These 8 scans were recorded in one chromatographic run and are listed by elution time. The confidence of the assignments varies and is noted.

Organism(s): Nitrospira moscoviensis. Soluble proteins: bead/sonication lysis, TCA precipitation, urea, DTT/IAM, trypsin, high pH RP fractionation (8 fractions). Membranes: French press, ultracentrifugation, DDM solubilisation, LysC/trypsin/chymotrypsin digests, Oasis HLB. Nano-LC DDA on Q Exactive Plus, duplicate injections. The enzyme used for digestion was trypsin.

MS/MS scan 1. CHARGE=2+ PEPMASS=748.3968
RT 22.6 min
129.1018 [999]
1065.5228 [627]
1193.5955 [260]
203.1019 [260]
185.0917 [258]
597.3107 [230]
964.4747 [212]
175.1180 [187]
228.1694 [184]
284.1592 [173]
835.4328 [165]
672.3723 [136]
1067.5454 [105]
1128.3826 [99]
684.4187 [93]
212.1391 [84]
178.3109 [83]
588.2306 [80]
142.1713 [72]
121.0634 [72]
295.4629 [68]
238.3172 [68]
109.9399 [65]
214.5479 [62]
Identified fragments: y1 (175.1180), b2-H2O (185.0917), b2 (203.1019), int VK (228.1694), b3-H2O (284.1592), y9++ (597.3107), y5 (672.3723), y6 (835.4328), y7 (964.4747), y8 (1065.5228)
Rank 1: TTVKTEYQQQLR selected as M+1 (99%)
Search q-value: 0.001
Protein: Uncharacterized protein (NITMOv2_1184, A0A0K2G9I3)
Neutral mass: 1494.779 Da (M+1 peak)

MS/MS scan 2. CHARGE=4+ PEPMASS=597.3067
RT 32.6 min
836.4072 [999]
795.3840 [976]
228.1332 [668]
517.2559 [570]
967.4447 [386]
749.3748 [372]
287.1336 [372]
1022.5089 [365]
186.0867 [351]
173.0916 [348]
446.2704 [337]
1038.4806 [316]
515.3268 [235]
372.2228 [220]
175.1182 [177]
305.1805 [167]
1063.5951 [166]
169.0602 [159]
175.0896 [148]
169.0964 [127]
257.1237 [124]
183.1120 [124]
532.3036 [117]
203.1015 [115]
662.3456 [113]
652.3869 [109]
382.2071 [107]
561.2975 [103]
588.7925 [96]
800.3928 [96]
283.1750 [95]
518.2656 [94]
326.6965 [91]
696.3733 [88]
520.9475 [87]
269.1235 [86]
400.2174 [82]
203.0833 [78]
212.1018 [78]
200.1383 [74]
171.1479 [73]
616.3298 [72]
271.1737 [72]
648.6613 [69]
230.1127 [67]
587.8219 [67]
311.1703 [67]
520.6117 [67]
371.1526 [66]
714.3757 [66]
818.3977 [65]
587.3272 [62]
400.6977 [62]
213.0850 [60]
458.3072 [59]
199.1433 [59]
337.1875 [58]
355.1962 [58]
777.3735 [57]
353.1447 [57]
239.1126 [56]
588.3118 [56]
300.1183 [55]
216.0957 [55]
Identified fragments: b2-NH3 (169.0602), y1 (175.1182), b2 (186.0867), b3-H2O (239.1126), b3 (257.1237), y6++ (326.6965), y4 (458.3072), y5 (515.3268), y18+++ (648.6613), y6 (652.3869)
Rank 1: GQAAITNMKDGKETADTHGIAVR selected as M+2 (90%)
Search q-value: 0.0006
Protein: YncE family protein (NITMOv2_4499, A0A0K2GIT7)
Neutral mass: 2385.198 Da (M+2 peak)

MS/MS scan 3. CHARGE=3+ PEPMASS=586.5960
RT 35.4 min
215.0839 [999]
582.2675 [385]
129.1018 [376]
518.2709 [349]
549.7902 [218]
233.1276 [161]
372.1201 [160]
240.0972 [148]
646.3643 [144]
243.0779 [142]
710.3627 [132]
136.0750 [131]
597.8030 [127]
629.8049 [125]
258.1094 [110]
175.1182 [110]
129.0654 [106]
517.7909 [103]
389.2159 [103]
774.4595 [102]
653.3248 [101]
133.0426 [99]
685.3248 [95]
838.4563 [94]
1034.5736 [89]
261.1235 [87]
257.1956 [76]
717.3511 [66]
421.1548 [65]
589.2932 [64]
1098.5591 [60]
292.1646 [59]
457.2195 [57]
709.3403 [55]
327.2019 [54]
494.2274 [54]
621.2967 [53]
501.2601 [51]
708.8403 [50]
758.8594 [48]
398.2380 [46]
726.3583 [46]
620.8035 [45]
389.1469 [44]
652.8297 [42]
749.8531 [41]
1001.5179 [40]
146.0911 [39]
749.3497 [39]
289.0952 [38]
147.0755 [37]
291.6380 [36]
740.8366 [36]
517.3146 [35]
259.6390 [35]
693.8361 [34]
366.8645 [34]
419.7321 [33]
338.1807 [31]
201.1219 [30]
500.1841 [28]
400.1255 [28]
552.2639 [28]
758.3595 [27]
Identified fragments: imm C(cam) (133.0426), imm Y (136.0750), y1 (175.1182), a2 (215.0839), int PY-CO (233.1276), int EQ-H2O (240.0972), b2 (243.0779), int KK (257.1956), int EQ (258.1094), y4-CH4SO++ (259.6390), int PY (261.1235), int QC(cam) (289.0952), y4++ (291.6380), int YK (292.1646), y2 (338.1807), b3 (372.1201), int PYK (389.2159), y6++ (419.7321), int C(cam)PY (421.1548), b4 (500.1841), y7++ (501.2601), int PYKK (517.3146), y8-CH4SO++ (517.7909), y4-CH4SO (518.2709), y8++ (549.7902), y4 (582.2675), y9-CH4SO++ (597.8030), y9-NH3++ (621.2967), y9++ (629.8049), y5-CH4SO (646.3643), y10-NH3++ (685.3248), y10++ (693.8361), y5 (710.3627), y11-CH4SO++ (726.3583), y11-H2O++ (749.3497), y11-H2O++ 13C (749.8531), y11++ (758.3595), y11++ 13C (758.8594), y6-CH4SO (774.4595), y6 (838.4563), y7 (1001.5179), y8-CH4SO (1034.5736)
Rank 1: C(pyrocam)VEQC(cam)PYKKPM(ox)YR (75%)
Neutral mass: 1756.766 Da

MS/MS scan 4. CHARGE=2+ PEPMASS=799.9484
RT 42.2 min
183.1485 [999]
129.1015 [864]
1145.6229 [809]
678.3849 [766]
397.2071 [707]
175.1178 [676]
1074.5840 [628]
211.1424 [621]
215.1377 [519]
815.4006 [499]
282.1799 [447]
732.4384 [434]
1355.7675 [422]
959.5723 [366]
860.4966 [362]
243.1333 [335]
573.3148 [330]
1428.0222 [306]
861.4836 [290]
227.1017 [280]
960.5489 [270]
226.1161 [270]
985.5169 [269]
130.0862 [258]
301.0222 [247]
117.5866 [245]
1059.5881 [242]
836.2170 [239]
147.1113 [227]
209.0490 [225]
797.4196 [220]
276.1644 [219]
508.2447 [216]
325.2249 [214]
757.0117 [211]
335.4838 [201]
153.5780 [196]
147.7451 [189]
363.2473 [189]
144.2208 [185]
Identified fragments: y1 (175.1178), a2 (215.1377), b2 (243.1333), int PLA (282.1799), int PLAD (397.2071), y10++ (573.3148), y12++ (678.3849), y6 (732.4384), y7 (860.4966), y8 (959.5723), y9 (1074.5840), y10 (1145.6229), y12 (1355.7675)
Rank 1: IEPLADVQTQSIKR selected as M+1 (99%)
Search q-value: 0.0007
Protein: DNA polymerase III subunit alpha (dnaE, A0A0K2GC83)
Neutral mass: 1597.882 Da (M+1 peak)

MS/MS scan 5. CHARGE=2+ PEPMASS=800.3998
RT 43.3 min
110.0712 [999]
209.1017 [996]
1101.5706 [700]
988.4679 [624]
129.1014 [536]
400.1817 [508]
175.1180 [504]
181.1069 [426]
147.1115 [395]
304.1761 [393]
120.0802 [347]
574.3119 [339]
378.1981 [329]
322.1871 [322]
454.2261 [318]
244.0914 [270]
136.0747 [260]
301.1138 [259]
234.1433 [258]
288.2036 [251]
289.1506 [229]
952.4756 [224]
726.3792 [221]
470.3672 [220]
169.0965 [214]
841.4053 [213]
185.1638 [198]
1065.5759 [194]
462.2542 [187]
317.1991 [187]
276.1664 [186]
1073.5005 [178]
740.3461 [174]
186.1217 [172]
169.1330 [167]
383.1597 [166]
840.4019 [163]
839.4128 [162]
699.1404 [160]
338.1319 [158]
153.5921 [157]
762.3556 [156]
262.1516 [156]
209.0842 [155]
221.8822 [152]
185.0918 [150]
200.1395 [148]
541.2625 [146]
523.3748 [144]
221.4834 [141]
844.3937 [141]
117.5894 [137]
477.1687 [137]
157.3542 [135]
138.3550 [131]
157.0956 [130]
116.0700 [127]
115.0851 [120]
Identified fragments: imm F (120.0802), a2 (129.1014), imm Y (136.0747), y1 (147.1115), b2 (157.0956), y2 (234.1433), int GDQ (301.1138), y4 (378.1981), b4-NH3 (383.1597), b4 (400.1817), y5 (541.2625), y6 (726.3792), y7 (841.4053), y8 (988.4679), y9 (1101.5706)
Rank 1: VGDQVLFDK(cam)YSGSK (75%)
Neutral mass: 1598.785 Da

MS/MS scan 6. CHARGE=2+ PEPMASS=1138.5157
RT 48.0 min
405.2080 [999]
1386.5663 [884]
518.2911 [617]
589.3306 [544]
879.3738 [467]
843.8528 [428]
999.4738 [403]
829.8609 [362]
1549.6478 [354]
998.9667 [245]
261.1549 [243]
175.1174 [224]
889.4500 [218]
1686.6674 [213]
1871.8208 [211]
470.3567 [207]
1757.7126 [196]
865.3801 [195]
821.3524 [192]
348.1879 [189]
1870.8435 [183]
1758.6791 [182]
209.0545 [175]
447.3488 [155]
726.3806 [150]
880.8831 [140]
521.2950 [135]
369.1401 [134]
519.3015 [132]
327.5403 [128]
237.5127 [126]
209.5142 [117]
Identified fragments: y3 (261.1549), y4 (348.1879), y5 (405.2080), y6 (518.2911), y7 (589.3306), y8 (726.3806), b14++ (843.8528), b15++ (879.3738), y9 (889.4500), y19++ (998.9667), y19++ 13C (999.4738), b12 (1386.5663), b13 (1549.6478), b15 (1757.7126), b16 (1870.8435)
Rank 1: YDITGGRYEESDYHAIGSGGK selected as M+1 (90%)
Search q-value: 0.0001
Protein: Proteasome subunit beta (prcB, A0A0K2GG69)
Neutral mass: 2275.017 Da (M+1 peak)

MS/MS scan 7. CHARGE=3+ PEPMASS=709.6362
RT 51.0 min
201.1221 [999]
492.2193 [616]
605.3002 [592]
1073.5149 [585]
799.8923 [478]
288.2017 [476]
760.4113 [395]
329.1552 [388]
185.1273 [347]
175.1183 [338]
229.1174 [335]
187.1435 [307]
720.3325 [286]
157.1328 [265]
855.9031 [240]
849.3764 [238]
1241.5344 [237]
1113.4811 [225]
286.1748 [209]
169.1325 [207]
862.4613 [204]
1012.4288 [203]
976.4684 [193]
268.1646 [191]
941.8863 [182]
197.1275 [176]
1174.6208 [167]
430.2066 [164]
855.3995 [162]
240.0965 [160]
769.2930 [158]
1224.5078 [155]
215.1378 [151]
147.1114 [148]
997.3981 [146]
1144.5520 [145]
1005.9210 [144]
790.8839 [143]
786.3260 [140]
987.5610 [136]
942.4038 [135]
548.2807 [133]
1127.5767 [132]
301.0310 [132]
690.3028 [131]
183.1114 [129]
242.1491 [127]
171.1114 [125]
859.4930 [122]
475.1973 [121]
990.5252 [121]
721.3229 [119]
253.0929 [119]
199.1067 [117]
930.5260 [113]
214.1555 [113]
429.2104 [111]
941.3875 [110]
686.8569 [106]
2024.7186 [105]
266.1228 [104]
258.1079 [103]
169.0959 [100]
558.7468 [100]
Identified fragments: y1 (175.1183), a2 (201.1221), b2 (229.1174), y3 (329.1552), y4-NH3 (475.1973), y4 (492.2193), y5 (605.3002), y6 (720.3325), y7 (849.3764), y15-NH3++ (941.3875), y15-NH3++ 13C (941.8863), b8-NH3 (997.3981), y16-NH3++ (1005.9210), y8 (1012.4288), y9 (1113.4811), y10-NH3 (1224.5078), y10 (1241.5344)
Rank 1: VEQNYDHQTYEDLYGN(-nh3)R (75%)
Neutral mass: 2125.887 Da

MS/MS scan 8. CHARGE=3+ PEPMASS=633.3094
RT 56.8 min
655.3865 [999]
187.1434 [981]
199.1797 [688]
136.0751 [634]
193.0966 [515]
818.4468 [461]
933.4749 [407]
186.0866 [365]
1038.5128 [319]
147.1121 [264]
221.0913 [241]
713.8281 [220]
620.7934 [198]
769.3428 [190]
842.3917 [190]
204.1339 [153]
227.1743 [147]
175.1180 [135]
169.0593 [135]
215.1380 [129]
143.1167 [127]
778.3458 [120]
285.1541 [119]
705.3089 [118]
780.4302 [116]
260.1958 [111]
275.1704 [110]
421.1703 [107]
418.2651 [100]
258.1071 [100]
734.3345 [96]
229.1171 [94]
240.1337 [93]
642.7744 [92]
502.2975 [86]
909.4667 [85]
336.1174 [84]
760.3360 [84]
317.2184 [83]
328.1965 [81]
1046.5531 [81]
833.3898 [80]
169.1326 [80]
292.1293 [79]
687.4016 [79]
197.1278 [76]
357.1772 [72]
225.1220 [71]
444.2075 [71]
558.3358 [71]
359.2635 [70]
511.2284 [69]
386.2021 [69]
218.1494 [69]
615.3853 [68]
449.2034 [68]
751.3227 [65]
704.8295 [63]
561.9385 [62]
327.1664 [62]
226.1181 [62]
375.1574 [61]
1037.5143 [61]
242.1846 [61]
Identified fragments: y1 (147.1121), a2 (187.1434), b2-H2O (197.1278), b2 (215.1380), y2 (218.1494), y3 (275.1704), int VQG (285.1541), y4-NH3 (386.2021), int KEGE (444.2075), y5 (502.2975), b9++ (511.2284), y6 (615.3853), y11++ (620.7934), y13-H2O++ (704.8295), y13-NH3++ (705.3089), y13++ (713.8281), y14-H2O++ (769.3428), y14++ (778.3458), y15-H2O++ (833.3898), y15++ (842.3917)
Rank 1: TLKEGEPVEFDIVQGAK plus a calcium ion in place of two protons (+37.947 Da), site not determined (90%)
Protein: DNA-binding transcriptional repressor (cspE, A0A0K2GBE9)
Neutral mass: 1896.906 Da